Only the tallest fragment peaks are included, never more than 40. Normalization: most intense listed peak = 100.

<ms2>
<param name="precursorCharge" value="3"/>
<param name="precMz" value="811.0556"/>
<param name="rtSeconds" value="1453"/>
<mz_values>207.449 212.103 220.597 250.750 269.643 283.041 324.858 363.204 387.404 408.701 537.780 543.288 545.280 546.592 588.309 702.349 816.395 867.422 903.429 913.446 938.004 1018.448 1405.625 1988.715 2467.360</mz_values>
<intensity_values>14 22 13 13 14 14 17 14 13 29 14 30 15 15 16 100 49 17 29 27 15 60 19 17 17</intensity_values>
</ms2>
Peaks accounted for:
  545.280 y5
  816.395 y8 +PSS
  408.701 y8²⁺
  903.429 y9 +S
  1018.448 y10 +D
  1405.625 y15
  588.309 b6
  702.349 b7 +N
  913.446 b9 +PN
  212.103 internal NP
Possible identities:
#1 RATTSANPNLGSGSVDSPSSGGQQR	probable
PTMs: none
Elemental formula: C95H159N35O40
Mass error: -1.4 ppm
Bonds covered: 8 of 24
From protein: Carboxyl-terminal PDZ ligand of neuronal nitric oxide synthase protein (NOS1AP, A0A671VWX5)
Location: 461-485
Organism: Sparus aurata
Residues whose order the peaks leave open: R1-A6, P8-N9, G11-V15, P18-S20, G21-R25

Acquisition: Material from Sparus aurata was analysed. Sample details: material: liver; trial: overcrowding; time: 54 days. The peptides come from proteins digested with trypsin. For these measurements the instrument was Q Exactive.